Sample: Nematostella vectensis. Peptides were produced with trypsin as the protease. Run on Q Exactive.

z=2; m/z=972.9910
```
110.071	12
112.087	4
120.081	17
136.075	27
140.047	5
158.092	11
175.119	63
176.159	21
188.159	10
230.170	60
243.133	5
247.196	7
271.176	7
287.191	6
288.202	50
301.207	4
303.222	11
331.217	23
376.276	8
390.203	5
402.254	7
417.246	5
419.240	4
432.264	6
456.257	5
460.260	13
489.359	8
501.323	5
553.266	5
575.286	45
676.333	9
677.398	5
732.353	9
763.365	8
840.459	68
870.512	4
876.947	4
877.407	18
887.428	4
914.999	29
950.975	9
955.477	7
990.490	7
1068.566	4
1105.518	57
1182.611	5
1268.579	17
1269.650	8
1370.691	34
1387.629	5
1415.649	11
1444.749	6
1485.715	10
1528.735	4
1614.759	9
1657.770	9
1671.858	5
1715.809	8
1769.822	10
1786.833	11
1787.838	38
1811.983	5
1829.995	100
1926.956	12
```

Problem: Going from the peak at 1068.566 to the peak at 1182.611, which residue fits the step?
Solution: The residue matching the gap of 114.045 is asparagine (N), residue mass 114.043.

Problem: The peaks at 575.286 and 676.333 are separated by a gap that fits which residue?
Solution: The difference is 101.047, which corresponds to threonine (T), residue mass 101.048.

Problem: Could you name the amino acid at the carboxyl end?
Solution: Arginine (R).

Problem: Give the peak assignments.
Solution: y1 +R (175.119), y2 +I (288.202), y3 +E (417.246), y5 +FL (677.398), y6 +Y (840.459), y7 +D (955.477), y8 +L (1068.566), y9 +N (1182.611), y10 +S (1269.650), y11 +T (1370.691), y12 +D (1485.715), y13 +E (1614.759), b1 +[TMT6plex]-T (331.217), b2 +E (460.260), b3 +D (575.286), b4 +T (676.333), b5 +S (763.365), b6 +N (877.407), b7 +L (990.490), b8 +D (1105.518), b9 +Y (1268.579), b10 +F (1415.649), b11 +L (1528.735), b12 +E (1657.770), y1-NH3 (158.092), y2-NH3 (271.176), a1 (303.222), a2 (432.264), int(LE) (243.133), int(FLE) (390.203), int(YFLE) (553.266), imm R-NH3 (112.087), imm F (120.081), imm Y (136.075), cleaved tag (230.170)

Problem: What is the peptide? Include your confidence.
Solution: [TMT6plex]-TEDTSNLDYFLEIR (high)

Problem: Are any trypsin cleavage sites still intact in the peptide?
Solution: Zero missed sites.